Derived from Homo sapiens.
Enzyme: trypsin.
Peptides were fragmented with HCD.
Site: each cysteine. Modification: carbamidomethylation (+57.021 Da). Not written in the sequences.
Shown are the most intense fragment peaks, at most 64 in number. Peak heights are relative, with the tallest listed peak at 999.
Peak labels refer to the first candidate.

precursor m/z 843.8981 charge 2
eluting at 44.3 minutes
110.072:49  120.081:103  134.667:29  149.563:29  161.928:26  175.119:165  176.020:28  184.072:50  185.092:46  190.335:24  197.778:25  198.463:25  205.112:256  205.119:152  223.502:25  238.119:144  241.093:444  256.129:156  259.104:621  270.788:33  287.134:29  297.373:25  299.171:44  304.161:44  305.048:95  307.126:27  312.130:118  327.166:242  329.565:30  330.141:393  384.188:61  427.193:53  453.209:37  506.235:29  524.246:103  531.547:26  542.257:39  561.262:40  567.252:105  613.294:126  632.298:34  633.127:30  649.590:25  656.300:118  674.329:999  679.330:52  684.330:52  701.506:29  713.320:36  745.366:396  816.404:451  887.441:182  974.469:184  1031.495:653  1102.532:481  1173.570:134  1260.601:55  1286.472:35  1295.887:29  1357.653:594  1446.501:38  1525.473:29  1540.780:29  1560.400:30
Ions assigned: 175.119 y1, 304.161 y2, 674.329 y5, 745.366 y6, 816.404 y7, 887.441 y8, 974.469 y9, 1031.495 y10, 1102.532 y11, 1173.570 y12, 1260.601 y13, 1357.653 y14, 679.330 y14²⁺, 259.104 b3, 330.141 b4, 427.193 b5, 656.300 b8, 713.320 b9, 287.134 y2-NH3, 184.072 b2-H2O, 241.093 b3-H2O, 312.130 b4-H2O, 567.252 b7-H2O, 185.092 int(PS), 238.119 int(APS-H2O), 256.129 int(APS), 327.166 int(TGAP), 384.188 int(PSAAG)
Rank 1: (carb)-GTGAPSAAGSAAAPCLER
Confidence in the match: very high
Chemical formula: C67H111N23O26S | Mass error: +1.5 ppm | Protein match: Class E basic helix-loop-helix protein 41 (BHLHE41, Q9C0J9) | Protein positions: 189-206 | Taxon: Homo sapiens | Observed mass: 1685.782 Da